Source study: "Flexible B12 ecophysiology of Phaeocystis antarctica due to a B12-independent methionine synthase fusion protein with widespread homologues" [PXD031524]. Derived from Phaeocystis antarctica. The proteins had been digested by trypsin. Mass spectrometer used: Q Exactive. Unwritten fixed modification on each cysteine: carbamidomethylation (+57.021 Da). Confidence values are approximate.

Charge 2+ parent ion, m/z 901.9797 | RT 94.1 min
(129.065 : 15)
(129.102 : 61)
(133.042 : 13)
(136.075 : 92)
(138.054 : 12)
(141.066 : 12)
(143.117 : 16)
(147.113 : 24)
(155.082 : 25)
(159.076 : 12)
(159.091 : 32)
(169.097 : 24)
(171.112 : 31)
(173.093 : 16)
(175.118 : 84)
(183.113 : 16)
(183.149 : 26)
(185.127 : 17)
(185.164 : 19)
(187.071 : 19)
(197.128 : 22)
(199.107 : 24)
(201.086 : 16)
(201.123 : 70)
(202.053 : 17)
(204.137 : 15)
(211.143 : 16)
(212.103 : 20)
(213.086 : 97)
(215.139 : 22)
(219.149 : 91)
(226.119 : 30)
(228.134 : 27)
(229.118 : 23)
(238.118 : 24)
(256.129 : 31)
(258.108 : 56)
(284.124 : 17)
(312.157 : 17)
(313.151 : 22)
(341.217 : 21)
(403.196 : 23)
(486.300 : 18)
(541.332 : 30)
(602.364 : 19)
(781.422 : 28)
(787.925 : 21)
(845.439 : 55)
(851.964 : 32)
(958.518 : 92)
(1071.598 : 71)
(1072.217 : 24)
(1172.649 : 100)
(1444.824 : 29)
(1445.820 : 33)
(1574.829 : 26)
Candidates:
1) EVPTGFTLLEETPTLR	highly likely
PTMs: none
Formula: C81H131N19O27
Calculated mass: 1801.9462 Da
Share of listed intensity explained: 35%
Bonds covered: 7 of 15
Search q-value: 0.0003
Protein match: Uncharacterized protein (PANT1444_LOCUS13363, A0A7S0HQT4)
Protein positions: 358-373
Explained peaks: 175.12 is y1, 201.12 is a2, 229.12 is b2, 238.12 is PTG-H2O internal, 256.13 is PTG internal, 403.20 is PTGF internal, 486.30 is y4, 787.93 is y14++, 845.44 is b8, 958.52 is b9, 1071.60 is y9, 1172.65 is y10, 1574.83 is y14